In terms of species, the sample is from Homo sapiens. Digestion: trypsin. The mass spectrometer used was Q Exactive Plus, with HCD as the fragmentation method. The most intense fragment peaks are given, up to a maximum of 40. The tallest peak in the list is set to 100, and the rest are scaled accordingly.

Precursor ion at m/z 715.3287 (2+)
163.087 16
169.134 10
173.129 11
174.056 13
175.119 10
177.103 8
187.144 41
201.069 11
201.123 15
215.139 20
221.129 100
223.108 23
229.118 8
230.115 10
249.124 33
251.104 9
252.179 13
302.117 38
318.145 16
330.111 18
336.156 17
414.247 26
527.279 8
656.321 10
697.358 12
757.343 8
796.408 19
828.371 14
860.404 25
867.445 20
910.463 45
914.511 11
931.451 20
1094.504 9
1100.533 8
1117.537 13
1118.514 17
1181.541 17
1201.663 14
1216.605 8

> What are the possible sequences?
TFSYAGFEM[Oxidation]QPK[Label:13C(6)15N(2)] - 0.99

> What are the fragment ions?
221.129: a2, 249.124: b2, 860.404: y7, 931.451: y8, 867.445: y8-CH4SO, 796.408: y7-CH4SO, 1181.541: y10, 336.156: b3, 318.145: b3-H2O, 1117.537: y10-CH4SO, 252.179: y2, 656.321: y5, 1094.504: y9, 527.279: y4

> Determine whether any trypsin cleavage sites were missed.
No site was missed.